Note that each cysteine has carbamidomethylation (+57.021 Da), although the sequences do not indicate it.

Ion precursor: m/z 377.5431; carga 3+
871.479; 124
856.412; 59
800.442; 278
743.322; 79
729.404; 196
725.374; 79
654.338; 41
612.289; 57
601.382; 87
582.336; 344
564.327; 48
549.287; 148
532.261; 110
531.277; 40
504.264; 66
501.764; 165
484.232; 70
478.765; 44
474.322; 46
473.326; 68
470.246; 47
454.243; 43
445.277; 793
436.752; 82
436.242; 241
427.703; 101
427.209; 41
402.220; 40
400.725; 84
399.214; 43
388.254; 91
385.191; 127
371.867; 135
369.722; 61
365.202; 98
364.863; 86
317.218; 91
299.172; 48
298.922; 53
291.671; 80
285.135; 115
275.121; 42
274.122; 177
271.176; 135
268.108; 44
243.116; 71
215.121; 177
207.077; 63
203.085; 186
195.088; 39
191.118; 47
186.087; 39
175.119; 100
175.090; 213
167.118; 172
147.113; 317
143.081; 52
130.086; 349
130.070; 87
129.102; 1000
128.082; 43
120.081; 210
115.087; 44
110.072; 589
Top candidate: KMAAFHGAGLK
Match confidence: 0.99
Calculated monoisotopic mass: 1129.6066 Da; Precursor error: +0.7 ppm; Share of listed intensity explained: 77%; Protein: A disintegrin and metalloproteinase with thrombospondin motifs 4 (ADAMTS4, O75173); Measured neutral mass: 1129.607 Da; Order taken from the database: G9-L10
Fragment annotation: 110.072: imm H, 115.087: int AA-CO, 120.081: imm F, 129.102: y1-H2O, 130.086: y1-NH3, 143.081: int AA, 147.113: y1, 175.090: int MA-CO, 186.087: int GAG, 195.088: int HG, 203.085: int MA, 243.116: b2-NH3, 274.122: int MAA, 285.135: int FH, 291.671: y6 2+, 299.172: int GAGL, 317.218: y3, 365.202: y7 2+, 371.867: p-NH3 3+, 385.191: b4-NH3, 388.254: y4, 400.725: y8 2+, 402.220: b4, 427.209: b9-H2O 2+, 427.703: b9-NH3 2+, 436.242: y9 2+, 445.277: y5, 501.764: y10 2+, 531.277: b5-H2O, 532.261: b5-NH3, 549.287: b5, 582.336: y6, 729.404: y7, 800.442: y8, 871.479: y9

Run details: The analysed material came from Homo sapiens. Fragmentation by HCD.